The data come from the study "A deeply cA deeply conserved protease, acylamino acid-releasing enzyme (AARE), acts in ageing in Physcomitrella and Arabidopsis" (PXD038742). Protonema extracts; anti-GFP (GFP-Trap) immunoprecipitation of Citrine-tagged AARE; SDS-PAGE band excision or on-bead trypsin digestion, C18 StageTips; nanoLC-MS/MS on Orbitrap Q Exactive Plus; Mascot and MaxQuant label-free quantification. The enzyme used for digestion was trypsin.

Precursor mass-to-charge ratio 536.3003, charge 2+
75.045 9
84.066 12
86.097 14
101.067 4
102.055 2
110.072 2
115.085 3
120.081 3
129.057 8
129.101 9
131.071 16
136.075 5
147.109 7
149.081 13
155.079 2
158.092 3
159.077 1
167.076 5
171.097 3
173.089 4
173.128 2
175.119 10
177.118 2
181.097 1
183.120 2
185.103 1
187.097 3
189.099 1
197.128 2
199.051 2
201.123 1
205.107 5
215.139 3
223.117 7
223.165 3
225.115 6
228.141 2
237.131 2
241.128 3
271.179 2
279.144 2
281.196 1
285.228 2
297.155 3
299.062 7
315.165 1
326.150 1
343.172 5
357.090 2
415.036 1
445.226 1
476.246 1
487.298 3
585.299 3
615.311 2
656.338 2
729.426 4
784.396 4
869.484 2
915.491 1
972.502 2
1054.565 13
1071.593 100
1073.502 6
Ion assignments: y1 +R 175.119; y4 +AQL 487.298; y6 +IE 729.426; y8 +AD 915.491; b3 +RAD 343.172; b5 +IE 585.299; b6 +A 656.338; b7 +Q 784.396; y1-NH3 158.092; y2-NH3 271.179; b3-NH3 326.150; precursor 1071.593; immonium L/I 86.097; immonium E 102.055
Best candidate: RADIEAQLR, 99%
Formula: C44H78N16O15; Precursor error: +2.6 ppm; Explained intensity: 44%; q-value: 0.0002; Measured neutral mass: 1070.586 Da